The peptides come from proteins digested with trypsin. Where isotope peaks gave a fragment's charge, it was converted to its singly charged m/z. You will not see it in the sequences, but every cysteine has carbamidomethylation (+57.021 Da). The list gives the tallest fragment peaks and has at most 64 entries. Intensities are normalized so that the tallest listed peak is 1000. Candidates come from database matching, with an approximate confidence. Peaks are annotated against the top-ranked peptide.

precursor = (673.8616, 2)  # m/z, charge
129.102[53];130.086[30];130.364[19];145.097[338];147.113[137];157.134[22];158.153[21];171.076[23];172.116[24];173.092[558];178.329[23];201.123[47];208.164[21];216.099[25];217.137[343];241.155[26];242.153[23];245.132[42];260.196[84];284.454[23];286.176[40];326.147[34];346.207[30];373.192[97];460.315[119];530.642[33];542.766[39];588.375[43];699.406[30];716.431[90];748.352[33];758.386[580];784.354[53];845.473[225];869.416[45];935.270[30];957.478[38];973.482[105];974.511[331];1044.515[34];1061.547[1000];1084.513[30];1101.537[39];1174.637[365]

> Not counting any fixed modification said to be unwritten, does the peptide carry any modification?
Nope.

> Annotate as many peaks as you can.
147.113	y1 +K
260.196	y2 +L
460.315	y4 +TV
588.375	y5 +Q
716.431	y6 +Q
845.473	y7 +E
974.511	y8 +E
1061.547	y9 +S
1174.637	y10 +L
173.092	b2 +TA
286.176	b3 +L
129.102	y1-18
130.086	y1-17
699.406	y6-17
957.478	y8-17
1044.515	y9-17
145.097	a2
201.123	internal LS

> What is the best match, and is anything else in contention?
TALSEEQQTVLK
Confidence: 99%

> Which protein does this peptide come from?
Zinc finger protein 1 isoform X1 (LOC113500987, A0A7E5WAR5, Trichoplusia ni), residues 528 to 539.

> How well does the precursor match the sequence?
The calculated m/z is 673.8617, so the error is -0.2 ppm.

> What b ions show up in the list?
b2 and b3.